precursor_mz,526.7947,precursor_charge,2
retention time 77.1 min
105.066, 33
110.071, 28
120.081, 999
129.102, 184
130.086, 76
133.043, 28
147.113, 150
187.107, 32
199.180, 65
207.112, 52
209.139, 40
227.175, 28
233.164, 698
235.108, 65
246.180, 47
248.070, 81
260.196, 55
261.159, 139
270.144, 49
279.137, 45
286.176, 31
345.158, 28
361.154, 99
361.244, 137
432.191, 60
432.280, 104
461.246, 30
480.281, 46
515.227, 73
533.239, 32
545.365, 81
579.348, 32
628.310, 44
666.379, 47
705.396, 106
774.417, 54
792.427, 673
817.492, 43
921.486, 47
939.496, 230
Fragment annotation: Imm-F = 120.081 | y1-18 = 129.102 | y1-17 = 130.086 | Imm-C(cam) = 133.043 | y1 = 147.113 | internal FS-28 = 207.112 | a2 = 233.164 | internal FS = 235.108 | internal SC(cam) = 248.070 | y2 = 260.196 | b2 = 261.159 | internal LAT = 286.176 | internal C(cam)LA = 345.158 | internal SC(cam)L = 361.154 | y3 = 361.244 | internal SC(cam)LA = 432.191 | y4 = 432.280 | y8-18^2 = 461.246 | y5 = 545.365 | y6 = 705.396 | y7-18 = 774.417 | y7 = 792.427 | y8-18 = 921.486 | y8 = 939.496
Proposed peptide: IFSC(cam)LATLK
Estimated probability: 0.99
Competing matches: nothing close
Modified residues: carbamidomethylation on C4
Elemental formula: C48H81N11O13S
Calculated mass: 1051.5736 Da
Precursor mass error: +1.2 ppm
Explained intensity: 86%
Bond coverage: 8 of 8
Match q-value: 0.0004
Residues the ladder does not order: none

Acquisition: Organism(s): Equus caballus. Sample details: material: pregnant mare serum gonadotropin product; product: company D. Enzyme: trypsin. For these measurements the instrument was Q Exactive.